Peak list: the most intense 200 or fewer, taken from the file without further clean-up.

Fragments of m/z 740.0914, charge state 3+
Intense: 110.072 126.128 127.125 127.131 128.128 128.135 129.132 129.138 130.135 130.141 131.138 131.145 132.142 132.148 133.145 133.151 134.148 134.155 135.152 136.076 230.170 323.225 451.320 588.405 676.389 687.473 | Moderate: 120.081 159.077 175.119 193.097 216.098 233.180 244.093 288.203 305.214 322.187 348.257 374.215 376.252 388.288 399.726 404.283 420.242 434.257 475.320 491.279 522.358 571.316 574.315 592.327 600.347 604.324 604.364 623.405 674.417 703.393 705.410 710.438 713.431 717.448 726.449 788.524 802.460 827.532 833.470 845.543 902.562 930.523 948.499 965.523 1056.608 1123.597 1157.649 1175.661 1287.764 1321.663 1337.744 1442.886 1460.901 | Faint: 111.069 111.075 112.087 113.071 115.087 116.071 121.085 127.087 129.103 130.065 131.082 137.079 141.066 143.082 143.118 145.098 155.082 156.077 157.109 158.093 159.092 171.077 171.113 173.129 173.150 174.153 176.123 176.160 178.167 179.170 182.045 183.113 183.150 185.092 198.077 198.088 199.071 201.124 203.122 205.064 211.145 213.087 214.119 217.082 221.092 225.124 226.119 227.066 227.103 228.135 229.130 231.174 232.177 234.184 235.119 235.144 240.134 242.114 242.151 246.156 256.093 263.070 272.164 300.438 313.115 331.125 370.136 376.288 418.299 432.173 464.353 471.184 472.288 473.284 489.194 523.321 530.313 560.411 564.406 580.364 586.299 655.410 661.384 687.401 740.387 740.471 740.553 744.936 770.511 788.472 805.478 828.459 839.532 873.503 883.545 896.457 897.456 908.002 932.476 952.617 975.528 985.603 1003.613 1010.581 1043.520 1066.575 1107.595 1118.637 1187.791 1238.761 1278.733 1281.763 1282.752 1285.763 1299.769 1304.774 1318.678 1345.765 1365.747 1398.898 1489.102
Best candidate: (+304.21)-VAIVTGGTDGIGYSTAK(+304.21) (99%)
Theoretical neutral mass: 2217.2502 Da; Backbone bonds with an ion: 16 of 16; From protein: Polyprenol dehydrogenase (DHRSX, Q8N5I4); Location: 45-61; Residues whose order the peaks leave open: none
Matched peaks: {"126.128": "tag reporter", "127.125": "tag reporter", "127.131": "tag reporter", "128.128": "tag reporter", "128.135": "tag reporter", "129.132": "tag reporter", "129.138": "tag reporter", "130.135": "tag reporter", "130.141": "tag reporter", "131.138": "tag reporter", "131.145": "tag reporter", "132.142": "tag reporter", "132.148": "tag reporter", "133.145": "tag reporter", "133.151": "tag reporter", "134.148": "tag reporter", "134.155": "tag reporter", "135.152": "tag reporter", "136.076": "imm Y", "137.079": "imm Y isotope", "198.088": "internal-TGG-H2O", "216.098": "internal-TGG", "228.135": "internal-GIG", "305.214": "tag ion", "331.125": "internal-GGTD", "376.288": "a(1)", "404.283": "b(1)", "451.320": "y(1)", "475.320": "b(2)", "522.358": "y(2)", "560.411": "a(3)", "588.405": "b(3)", "623.405": "y(3)", "687.473": "b(4)", "710.438": "y(4)", "770.511": "b(5)-H2O", "788.524": "b(5)", "827.532": "b(6)-H2O", "845.543": "b(6)", "873.503": "y(5)", "902.562": "b(7)", "908.002": "y(16)^2+", "930.523": "y(6)", "985.603": "b(8)-H2O", "1003.613": "b(8)", "1118.637": "b(9)", "1157.649": "b(10)-H2O", "1175.661": "b(10)", "1345.765": "b(12)"}

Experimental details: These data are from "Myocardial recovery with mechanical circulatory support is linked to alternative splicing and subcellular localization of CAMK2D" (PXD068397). The sample under study is from Homo sapiens. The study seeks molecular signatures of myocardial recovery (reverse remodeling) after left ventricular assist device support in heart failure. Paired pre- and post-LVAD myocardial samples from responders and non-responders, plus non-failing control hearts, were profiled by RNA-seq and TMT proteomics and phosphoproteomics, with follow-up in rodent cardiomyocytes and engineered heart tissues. Proteins were proteolysed with trypsin. Instrument | Q Exactive HF-X. Peaks come from MaxQuant's processed lists, in which most multiply charged fragments are given as 1+.